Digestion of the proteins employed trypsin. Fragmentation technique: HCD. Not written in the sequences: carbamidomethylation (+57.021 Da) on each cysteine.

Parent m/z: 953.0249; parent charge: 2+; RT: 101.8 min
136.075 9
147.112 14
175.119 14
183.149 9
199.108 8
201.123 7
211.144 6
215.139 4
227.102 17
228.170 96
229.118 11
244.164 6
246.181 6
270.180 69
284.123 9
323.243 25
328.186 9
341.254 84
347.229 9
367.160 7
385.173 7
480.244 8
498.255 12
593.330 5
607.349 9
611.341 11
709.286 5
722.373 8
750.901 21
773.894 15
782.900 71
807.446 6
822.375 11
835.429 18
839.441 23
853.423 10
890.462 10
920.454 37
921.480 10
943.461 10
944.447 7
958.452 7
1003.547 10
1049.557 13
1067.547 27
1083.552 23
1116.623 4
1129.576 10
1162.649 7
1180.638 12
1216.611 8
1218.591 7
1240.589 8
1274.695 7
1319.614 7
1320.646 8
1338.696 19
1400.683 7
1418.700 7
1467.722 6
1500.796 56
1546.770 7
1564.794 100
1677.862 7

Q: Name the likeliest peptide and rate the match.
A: VKIPEGTILTMDM(+15.99)LTVK
Confidence in the match: 98%

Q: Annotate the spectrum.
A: y14 at 1564.794; b2 at 228.170; b3 at 341.254; y14++ at 782.900; y14-CH4SO at 1500.796; y9 at 1067.547; b3-H2O at 323.243; y15++ at 839.441; y14-CH4SO++ at 750.901; y12 at 1338.696; internal PE at 227.102; y14-H2O++ at 773.894; y1 at 147.112; y10 at 1180.638; internal PEGTI at 498.255; internal PEGTIL at 611.341; y9-CH4SO at 1003.547; y8-CH4SO at 890.462; internal PEG at 284.123; y3 at 347.229; y5 at 607.349; internal PE-CO at 199.108; y6 at 722.373; y12-CH4SO at 1274.695; internal TV at 201.123; internal PEGT at 385.173; y14-H2O at 1546.770; y15 at 1677.862; b2-NH3 at 211.144; y15-CH4SO++ at 807.446; y2 at 246.181; internal TI at 215.139

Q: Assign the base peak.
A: What appears at m/z 1564.794 is y14, namely the last 14 residues (PEGTILTMDMLTVK), charge 1+.

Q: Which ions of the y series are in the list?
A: y1, y2, y3, y5, y6, y9, y10, y12, y14 and y15.

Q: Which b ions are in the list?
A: b2 and b3.